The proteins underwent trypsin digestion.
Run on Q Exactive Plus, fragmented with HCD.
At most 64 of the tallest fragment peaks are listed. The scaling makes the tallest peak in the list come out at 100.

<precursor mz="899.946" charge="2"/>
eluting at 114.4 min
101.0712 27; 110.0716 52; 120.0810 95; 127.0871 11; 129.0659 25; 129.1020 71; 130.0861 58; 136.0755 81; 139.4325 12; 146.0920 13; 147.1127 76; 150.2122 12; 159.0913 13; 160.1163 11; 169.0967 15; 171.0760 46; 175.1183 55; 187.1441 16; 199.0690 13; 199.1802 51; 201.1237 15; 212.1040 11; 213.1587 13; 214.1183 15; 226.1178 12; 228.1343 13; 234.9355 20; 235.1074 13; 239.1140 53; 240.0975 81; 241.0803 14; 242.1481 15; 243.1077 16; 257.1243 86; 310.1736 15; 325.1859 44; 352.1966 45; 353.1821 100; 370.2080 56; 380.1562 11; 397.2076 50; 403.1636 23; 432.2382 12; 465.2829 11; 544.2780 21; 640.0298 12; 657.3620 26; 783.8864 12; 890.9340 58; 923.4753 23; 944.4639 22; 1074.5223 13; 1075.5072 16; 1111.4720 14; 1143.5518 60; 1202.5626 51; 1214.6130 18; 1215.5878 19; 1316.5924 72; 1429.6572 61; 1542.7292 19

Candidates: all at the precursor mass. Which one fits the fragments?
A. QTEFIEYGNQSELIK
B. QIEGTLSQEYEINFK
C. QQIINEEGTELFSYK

C - QQIINEEGTELFSYK. b and y ions with a match: 1 for A, 2 for B and 11 for C.

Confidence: 0.99
Peak annotations: a1 at 101.0712 | Imm-F at 120.0810 | y1-H2O at 129.1020 | y1-NH3 at 130.0861 | Imm-Y at 136.0755 | y1 at 147.1127 | IN internal at 228.1343 | FS internal at 235.1074 | b2-H2O at 239.1140 | b2-NH3 at 240.0975 | QI internal at 242.1481 | b2 at 257.1243 | y2 at 310.1736 | b3-H2O at 352.1966 | b3-NH3 at 353.1821 | b3 at 370.2080 | y3 at 397.2076 | b4-H2O at 465.2829 | y4 at 544.2780 | y5 at 657.3620 | prec-H2O++ at 890.9340 | y8 at 944.4639 | y10 at 1202.5626 | y11 at 1316.5924 | y12 at 1429.6572